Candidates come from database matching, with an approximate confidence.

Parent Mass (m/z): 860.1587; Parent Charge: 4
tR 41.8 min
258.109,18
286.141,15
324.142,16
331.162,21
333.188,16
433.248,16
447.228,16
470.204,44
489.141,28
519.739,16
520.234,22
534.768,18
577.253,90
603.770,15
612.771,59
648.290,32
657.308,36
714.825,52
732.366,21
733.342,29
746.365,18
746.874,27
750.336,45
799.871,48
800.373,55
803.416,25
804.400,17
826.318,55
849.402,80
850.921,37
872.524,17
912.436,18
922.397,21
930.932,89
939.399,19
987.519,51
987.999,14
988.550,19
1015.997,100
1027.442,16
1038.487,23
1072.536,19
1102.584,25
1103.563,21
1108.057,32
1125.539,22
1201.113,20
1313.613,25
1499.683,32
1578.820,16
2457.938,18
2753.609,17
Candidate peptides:
1. [Gln->pyro-Glu]-QHNEDAM[Oxidation]LVDAALGLYVVADGMGGHAAGEVASNR: 90%
Mods: cyclisation to pyroglutamate on the N-terminus and oxidation on M7; Formula: C144H225N43O51S2; Theoretical neutral mass: 3436.5776 Da; Precursor error: +8.2 ppm; Intensity explained: 49%; Cleavages seen: 14 of 33
Fragment assignments:
258.109 internal DAA
286.141 internal VDA
433.248 internal GLYV
447.228 y4
534.768 y11^2
648.290 y14-18^2
657.308 y14^2
714.825 y15^2
732.366 y7
750.336 y16^2
799.871 y17^2
800.373 y17^2 iso1
803.416 y8
849.402 y18^2
930.932 y19^2
1015.997 y21^2
1072.536 y22^2
1108.057 y23^2
1125.539 y12
1313.613 y14
1499.683 y16

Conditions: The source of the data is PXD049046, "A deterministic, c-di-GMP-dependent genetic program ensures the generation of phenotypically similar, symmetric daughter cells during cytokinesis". The analysed material came from Myxococcus xanthus. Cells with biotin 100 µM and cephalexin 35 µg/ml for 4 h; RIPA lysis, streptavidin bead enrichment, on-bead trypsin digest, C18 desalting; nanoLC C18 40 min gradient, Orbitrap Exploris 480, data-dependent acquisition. Sample conditions: material: cells; treatment: biotin 100 µM and cephalexin 35 µg/ml; time: 4 h; medium: 1% CTT liquid medium; extract: streptavidin enrichment of biotinylated proteins, on-bead tryptic digest. The proteins had been digested by trypsin. Note that the data were acquired on Orbitrap Exploris 480 with HCD fragmentation.